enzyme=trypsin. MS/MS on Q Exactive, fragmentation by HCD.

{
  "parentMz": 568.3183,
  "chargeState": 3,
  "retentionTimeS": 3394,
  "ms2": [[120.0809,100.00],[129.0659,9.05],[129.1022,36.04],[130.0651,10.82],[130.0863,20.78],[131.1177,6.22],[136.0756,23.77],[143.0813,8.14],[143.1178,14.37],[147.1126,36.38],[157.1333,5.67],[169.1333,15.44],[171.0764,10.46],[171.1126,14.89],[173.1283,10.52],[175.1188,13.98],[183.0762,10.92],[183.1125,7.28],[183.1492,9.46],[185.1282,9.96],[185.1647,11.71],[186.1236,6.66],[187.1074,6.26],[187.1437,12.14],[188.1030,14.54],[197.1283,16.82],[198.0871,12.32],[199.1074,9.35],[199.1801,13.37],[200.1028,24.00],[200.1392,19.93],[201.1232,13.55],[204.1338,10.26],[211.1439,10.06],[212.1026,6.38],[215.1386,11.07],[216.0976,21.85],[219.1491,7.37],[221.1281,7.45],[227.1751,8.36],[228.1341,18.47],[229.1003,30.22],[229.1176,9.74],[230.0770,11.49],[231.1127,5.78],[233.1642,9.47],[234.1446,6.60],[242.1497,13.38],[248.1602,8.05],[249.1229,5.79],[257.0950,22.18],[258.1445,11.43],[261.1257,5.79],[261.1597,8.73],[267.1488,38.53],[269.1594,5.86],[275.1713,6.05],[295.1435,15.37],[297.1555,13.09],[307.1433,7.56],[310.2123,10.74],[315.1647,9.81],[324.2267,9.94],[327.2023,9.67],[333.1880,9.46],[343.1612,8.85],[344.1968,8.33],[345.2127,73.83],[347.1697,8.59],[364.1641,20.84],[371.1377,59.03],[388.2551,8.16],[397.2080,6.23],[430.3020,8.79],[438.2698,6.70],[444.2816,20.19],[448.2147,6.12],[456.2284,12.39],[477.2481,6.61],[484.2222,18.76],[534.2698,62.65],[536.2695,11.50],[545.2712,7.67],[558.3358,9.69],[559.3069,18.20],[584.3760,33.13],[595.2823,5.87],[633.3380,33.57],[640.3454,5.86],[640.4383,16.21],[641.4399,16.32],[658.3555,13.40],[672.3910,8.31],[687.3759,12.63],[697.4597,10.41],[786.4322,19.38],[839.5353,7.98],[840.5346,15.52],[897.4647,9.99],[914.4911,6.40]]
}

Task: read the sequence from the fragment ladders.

The precursor m/z of 568.3183 at charge 3+ translates to a neutral mass of 1701.933 Da.

y ions read from the C-terminal end; the starting point is water plus a proton (19.018):
y1 147.1126: +128.0948 = K
y2 248.1602: +101.0476 = T
y3 345.2127: +97.0525 = P
y4 444.2816: +99.0689 = V
y5 559.3069: +115.0253 = D
y6 672.3910: +113.0841 = L/I
y7 786.4322: +114.0412 = N
y8 914.4911: +128.0589 = Q
From the last y ion to the whole peptide (MH+): 788.45 = an open gap

Beginning at a proton (1.007), read the b ions from the N-terminus:
b2 216.0976: +215.0903 = possibly N + T, or Q + S
b3 315.1647: +99.0671 = V

Given the precursor mass, the b ion at 315.1647 and the y ion at 914.4911 break bonds that are 474.29 apart: an open gap

Reading, N- to C-terminus: {215.0903}V{474.29}QNLDVPTK (unresolved stretches are given as masses). Each L may be isoleucine.

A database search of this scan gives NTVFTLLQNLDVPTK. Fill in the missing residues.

NT weighs 215.091, for the gap of 215.0903.
FTLL weighs 474.284, for the gap of 474.29.
Total: 1701.930 Da calculated, 1701.933 Da from the precursor.

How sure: almost certain
Fragment annotation: {"120.0809": "imm. F", "129.1022": "y1-H2O", "130.0863": "y1-NH3", "147.1126": "y1", "188.1030": "a2", "198.0871": "b2-H2O", "216.0976": "b2", "248.1602": "y2", "297.1555": "b3-H2O", "315.1647": "b3", "327.2023": "y3-H2O", "343.1612": "int NLD", "345.2127": "y3", "444.2816": "y4", "545.2712": "b5-H2O", "559.3069": "y5", "658.3555": "b6-H2O", "672.3910": "y6", "786.4322": "y7", "897.4647": "y8-NH3", "914.4911": "y8"}
Probable co-eluting peptide: AQFLMTQALLPVLQK, 3+, precursor 567.66. Ions: b2 200.1028, y2 275.1713, b3 347.1697, y3 388.2551, y5 584.3760, y6 697.4597